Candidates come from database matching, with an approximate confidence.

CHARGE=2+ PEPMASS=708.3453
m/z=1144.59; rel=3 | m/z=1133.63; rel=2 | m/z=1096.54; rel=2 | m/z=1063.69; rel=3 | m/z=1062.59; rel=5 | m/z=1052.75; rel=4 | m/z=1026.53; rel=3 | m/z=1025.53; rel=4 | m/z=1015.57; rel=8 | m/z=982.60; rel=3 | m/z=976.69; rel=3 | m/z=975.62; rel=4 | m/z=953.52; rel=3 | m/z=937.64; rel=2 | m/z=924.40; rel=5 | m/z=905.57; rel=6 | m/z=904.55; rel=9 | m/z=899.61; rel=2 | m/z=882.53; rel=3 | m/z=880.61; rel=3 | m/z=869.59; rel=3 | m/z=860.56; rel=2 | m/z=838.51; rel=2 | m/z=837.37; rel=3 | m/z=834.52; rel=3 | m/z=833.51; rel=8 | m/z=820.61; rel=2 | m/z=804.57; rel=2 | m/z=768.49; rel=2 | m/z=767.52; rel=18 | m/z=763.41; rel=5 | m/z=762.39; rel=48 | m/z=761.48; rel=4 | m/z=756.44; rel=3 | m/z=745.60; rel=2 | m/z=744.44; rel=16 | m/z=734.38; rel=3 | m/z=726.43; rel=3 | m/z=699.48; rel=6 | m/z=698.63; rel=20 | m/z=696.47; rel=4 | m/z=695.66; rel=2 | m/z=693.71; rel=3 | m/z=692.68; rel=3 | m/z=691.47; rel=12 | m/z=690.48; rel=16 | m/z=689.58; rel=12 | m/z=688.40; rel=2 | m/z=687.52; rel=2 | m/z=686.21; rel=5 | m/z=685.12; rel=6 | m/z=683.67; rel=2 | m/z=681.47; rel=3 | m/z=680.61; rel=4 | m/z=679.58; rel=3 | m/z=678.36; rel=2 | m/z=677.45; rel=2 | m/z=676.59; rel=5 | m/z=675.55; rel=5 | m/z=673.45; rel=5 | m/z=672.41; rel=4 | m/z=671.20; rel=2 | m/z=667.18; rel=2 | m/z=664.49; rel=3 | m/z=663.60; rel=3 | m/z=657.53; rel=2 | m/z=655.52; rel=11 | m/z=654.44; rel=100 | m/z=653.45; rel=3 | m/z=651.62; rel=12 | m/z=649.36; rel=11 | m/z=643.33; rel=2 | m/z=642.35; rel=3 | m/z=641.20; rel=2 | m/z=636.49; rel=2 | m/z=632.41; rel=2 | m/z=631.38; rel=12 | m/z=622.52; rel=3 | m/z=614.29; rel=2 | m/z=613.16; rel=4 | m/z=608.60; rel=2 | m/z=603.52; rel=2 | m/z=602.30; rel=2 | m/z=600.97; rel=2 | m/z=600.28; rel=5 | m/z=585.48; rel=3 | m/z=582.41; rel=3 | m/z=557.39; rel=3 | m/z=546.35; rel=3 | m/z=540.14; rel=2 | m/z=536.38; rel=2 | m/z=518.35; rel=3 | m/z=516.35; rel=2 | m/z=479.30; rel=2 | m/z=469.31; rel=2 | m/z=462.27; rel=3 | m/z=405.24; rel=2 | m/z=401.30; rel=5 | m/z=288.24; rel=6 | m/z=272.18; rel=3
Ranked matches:
1) SQ[+0.9840]M[+15.9949]DGLIPGVEPR [98%]
Formula: C59H98N16O22S
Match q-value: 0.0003
From protein: Nucleolar protein 58 (NOP58, Q9Y2X3)
Observed mass: 1414.676 Da
Residues whose order the peaks leave open: S1-D4, G9-V10, P12-R13
Annotated peaks: {"y2": 272.18, "y3": 401.30, "b4-NH3": 462.27, "b4": 479.30, "y5": 557.39, "b6-H2O": 631.38, "y6-H2O": 636.49, "b6": 649.36, "y6": 654.44, "y6 iso1": 655.52, "b7-H2O": 744.44, "b7-H2O iso1": 745.60, "b7": 762.39, "b7 iso1": 763.41, "y7": 767.52, "y7 iso1": 768.49, "y8": 880.61, "y9": 937.64, "b10": 1015.57, "b11": 1144.59}

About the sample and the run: The sample comes from Homo sapiens. The sample: strain: HEK293T; material: cells; treatment: bait: MALAT1-targeting guide RNA; method: CARPID proximity labelling, LC-MS/MS. Peptides were generated by digestion with trypsin. MS2 resolution: low (0.5 m/z tolerance).